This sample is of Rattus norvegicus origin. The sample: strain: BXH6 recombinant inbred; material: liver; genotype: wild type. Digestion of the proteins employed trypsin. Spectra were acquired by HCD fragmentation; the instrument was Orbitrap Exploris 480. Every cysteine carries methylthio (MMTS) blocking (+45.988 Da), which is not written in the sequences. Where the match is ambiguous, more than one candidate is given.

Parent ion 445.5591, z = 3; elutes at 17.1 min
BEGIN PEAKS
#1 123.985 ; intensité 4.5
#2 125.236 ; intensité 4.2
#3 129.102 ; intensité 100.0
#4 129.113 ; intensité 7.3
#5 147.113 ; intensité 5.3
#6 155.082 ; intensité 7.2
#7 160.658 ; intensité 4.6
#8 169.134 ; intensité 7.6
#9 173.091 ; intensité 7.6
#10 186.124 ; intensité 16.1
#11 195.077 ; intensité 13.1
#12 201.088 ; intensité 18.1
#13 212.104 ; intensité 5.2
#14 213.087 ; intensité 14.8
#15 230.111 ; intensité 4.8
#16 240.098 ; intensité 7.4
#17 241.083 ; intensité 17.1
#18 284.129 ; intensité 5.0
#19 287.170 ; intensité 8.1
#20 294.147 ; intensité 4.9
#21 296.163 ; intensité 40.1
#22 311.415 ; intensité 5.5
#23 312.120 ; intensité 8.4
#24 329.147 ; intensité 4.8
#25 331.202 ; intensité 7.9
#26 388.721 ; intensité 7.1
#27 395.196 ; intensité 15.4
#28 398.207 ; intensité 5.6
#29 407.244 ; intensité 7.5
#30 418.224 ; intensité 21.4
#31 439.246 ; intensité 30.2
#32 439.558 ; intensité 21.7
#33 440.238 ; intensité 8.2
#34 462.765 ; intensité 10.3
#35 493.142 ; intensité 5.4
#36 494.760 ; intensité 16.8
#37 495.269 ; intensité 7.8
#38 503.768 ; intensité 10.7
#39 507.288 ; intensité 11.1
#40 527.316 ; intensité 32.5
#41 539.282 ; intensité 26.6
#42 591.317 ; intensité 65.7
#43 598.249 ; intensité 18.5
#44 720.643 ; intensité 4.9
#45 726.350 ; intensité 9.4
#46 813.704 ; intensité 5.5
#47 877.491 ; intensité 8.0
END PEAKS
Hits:
- QEAETGKPVTM[Oxidation]K - 0.99
PTMs: oxidation on M11
Chemical formula: C55H95N15O21S
Theoretical neutral mass: 1333.6548 Da
Error: +0.5 ppm
Share of listed intensity explained: 77%
Cleavages seen: 8 of 11
Neutral mass: 1333.655 Da
Matched peaks: y1-H2O 129.10, y1 147.11, internal EA-CO 173.09, internal GK 186.12, internal EA 201.09, a2 230.11, b2-H2O 240.10, b2-NH3 241.08, internal TGK 287.17, y2 294.15, y5++ 296.16, b3-NH3 312.12, b3 329.15, y7++ 388.72, y3 395.20, y8-CH4SO++ 407.24, y8++ 439.25, prec-H2O+++ 439.56, y9-H2O++ 494.76, y9++ 503.77, y10-CH4SO++ 507.29, y5-CH4SO 527.32, y10++ 539.28, y5 591.32, b6-H2O 598.25, b7-H2O 726.35, y8 877.49